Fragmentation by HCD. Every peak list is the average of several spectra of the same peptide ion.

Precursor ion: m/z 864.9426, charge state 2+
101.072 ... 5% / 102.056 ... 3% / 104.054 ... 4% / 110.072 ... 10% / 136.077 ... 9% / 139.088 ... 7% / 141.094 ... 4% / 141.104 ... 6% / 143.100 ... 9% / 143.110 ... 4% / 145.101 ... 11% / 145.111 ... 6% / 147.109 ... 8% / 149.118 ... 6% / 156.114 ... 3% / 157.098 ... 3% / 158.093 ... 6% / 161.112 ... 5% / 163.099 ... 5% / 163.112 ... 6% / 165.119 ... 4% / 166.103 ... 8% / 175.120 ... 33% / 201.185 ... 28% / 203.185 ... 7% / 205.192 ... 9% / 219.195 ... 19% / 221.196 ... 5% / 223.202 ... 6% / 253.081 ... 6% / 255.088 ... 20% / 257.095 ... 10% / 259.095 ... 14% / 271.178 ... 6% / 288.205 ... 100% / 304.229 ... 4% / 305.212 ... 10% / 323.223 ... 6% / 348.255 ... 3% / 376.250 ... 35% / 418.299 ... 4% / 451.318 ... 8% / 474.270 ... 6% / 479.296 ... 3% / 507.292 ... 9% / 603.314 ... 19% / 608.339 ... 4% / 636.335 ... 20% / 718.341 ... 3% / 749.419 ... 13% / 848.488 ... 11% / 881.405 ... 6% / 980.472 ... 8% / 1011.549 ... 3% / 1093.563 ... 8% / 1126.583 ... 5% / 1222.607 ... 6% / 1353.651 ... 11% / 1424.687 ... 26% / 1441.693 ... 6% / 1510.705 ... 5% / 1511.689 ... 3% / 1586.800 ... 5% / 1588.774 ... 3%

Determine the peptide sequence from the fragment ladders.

The precursor appears at m/z 864.9426 with charge 2+; its neutral mass is 1727.871 Da.

y series read C-terminus first; origin at water plus a proton (19.018):
y1 175.120: +156.102 = R
y2 288.205: +113.085 = L/I
y? 474.270: +186.065 = a gap that could be W, or A + D, or E + G
y? 603.314: +129.044 = E
y? 718.341: +115.027 = D
y? 881.405: +163.064 = Y
y? 980.472: +99.067 = V
y? 1093.563: +113.091 = L/I
y? 1222.607: +129.044 = E
y? 1353.651: +131.044 = M
End of the y ladder to MH+: 375.23 = A with the terminal +304.21

b series (read from the N-terminus; start 1.007, a proton):
b1 376.250: +375.243 = A with the terminal +304.21
b2 507.292: +131.042 = M
b3 636.335: +129.043 = E
b4 749.419: +113.084 = L/I
b5 848.488: +99.069 = V
b6 1011.549: +163.061 = Y
b7 1126.583: +115.034 = D
b? 1441.693: +315.110 = a gap that could be E + W
Final b -> MH+ less water: 269.17 = a gap that could be L/I + R

Reading, N- to C-terminus: (itraq8)-AMELVYDE<gap 186.065>LR (unresolved stretches are given as masses). Any L could be I.

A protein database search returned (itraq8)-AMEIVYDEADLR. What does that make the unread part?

Gap 186.065 -> AD (186.064)
Total: 1727.871 Da calculated, 1727.871 Da from the precursor.

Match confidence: 0.99
Identified fragments: 102.06 -> imm E; 104.05 -> imm M; 136.08 -> imm Y; 158.09 -> y1-NH3; 175.12 -> y1; 271.18 -> y2-NH3; 288.21 -> y2; 305.21 -> tag ion; 348.26 -> a1; 376.25 -> b1; 474.27 -> y4; 479.30 -> a2; 507.29 -> b2; 603.31 -> y5; 608.34 -> a3; 636.34 -> b3; 718.34 -> y6; 749.42 -> b4; 848.49 -> b5; 881.41 -> y7; 980.47 -> y8; 1011.55 -> b6; 1093.56 -> y9; 1126.58 -> b7; 1222.61 -> y10; 1353.65 -> y11; 1441.69 -> b10